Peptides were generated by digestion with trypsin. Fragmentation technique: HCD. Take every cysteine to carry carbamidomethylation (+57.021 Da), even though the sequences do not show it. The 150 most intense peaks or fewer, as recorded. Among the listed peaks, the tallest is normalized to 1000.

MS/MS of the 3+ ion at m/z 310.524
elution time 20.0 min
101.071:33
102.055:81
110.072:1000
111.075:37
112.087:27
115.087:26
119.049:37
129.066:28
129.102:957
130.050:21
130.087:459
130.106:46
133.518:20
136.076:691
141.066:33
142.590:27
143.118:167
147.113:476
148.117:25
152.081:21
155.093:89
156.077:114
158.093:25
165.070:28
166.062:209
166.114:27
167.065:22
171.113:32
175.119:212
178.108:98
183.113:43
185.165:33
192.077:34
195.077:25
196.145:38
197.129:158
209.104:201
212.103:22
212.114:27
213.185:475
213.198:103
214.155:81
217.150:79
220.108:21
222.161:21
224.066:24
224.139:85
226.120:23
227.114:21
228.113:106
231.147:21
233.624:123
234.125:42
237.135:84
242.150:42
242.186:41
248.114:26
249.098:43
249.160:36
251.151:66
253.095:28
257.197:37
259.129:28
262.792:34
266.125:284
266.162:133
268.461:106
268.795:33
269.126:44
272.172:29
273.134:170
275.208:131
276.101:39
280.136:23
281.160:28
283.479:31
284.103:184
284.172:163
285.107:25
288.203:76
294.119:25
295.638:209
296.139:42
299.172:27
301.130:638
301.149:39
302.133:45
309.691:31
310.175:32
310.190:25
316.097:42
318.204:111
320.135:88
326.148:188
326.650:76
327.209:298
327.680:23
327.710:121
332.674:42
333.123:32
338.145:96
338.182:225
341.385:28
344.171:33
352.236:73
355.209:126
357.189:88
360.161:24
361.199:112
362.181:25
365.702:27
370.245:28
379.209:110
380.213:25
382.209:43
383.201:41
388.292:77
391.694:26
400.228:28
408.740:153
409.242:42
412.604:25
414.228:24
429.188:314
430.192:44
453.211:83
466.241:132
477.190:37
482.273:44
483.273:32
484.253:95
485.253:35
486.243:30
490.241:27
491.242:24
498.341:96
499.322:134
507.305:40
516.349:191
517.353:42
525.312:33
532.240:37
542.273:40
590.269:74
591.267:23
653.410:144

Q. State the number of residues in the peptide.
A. 7 residues in total.

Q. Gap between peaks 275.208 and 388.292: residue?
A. The gap comes to 113.084. The residue that fits is leucine or isoleucine (L/I), residue mass 113.084.

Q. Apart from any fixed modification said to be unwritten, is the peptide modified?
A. No, nothing to report.

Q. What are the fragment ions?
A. 147.113 is y(1) +K; 275.208 is y(2) +K; 388.292 is y(3) +L; 516.349 is y(4) +Q; 653.410 is y(5) +H; 327.209 is y(5)^2; 408.740 is y(6)^2 +Y; 542.273 is b(4); 129.102 is y(1)-H2O; 130.087 is y(1)-NH3; 257.197 is y(2)-H2O; 498.341 is y(4)-H2O; 499.322 is y(4)-NH3; 400.228 is y(6)-NH3^2; 249.160 is a(2); 370.245 is int. QLK; 379.209 is int. HQL; 429.188 is int. YHQ; 507.305 is int. HQLK; 101.071 is imm. Q; 110.072 is imm. H; 136.076 is imm. Y; 111.075 is imm. H+i; 130.106 is y(1)-H2O+i; 148.117 is y(1)+i; 327.710 is y(5)^2+i; 380.213 is int. HQL+i; 409.242 is y(6)^2+i; 430.192 is int. YHQ+i; 517.353 is y(4)+i

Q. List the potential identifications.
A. IYHQLKK, probability 99%

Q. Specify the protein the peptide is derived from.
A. Valine--tRNA ligase (VARS1, P26640, Homo sapiens), residues 427 to 433 (other genes whose proteins hold it: 1).

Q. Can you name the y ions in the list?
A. y1, y2, y3, y4, y5 and y6.

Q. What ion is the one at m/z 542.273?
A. At m/z 542.273: b(4), corresponding to the first 4 residues (IYHQ), charge 1+.

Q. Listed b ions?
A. b4.